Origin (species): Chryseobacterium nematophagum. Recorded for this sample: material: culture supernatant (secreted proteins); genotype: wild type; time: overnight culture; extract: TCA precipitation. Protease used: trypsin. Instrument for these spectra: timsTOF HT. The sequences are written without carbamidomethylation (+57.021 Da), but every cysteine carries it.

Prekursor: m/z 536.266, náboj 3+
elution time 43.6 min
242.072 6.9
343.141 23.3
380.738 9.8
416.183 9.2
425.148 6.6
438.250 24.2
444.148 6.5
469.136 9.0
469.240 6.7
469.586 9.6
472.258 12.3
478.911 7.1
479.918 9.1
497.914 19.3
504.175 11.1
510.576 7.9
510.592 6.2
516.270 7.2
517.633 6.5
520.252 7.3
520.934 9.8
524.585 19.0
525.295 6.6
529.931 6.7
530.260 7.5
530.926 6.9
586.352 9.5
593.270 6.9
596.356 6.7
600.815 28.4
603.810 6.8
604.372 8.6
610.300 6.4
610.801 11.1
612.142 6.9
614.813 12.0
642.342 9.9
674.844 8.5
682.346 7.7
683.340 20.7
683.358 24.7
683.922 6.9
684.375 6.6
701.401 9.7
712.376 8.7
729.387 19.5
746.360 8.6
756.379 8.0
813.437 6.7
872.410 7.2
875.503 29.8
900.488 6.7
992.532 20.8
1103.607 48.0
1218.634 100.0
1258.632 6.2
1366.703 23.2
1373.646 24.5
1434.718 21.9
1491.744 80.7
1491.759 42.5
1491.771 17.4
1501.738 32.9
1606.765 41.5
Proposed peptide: N[Ammonia-loss]GSFDIDDRISLGSK
Conf.: 70%
Close rivals: something else - 30%
Peaks accounted for:
- y7++, 380.738
- y8++, 438.250
- b5, 504.175
- p-H2O+++, 530.260
- y6-H2O, 586.352
- b11-H2O++, 593.270
- y11-H2O++, 600.815
- y6, 604.372
- y12-NH3++, 674.844
- y12++, 683.358
- y8, 875.503
- y10, 1103.607
- y11, 1218.634
- b13, 1373.646
- y13-H2O, 1434.718
- y14-H2O, 1491.744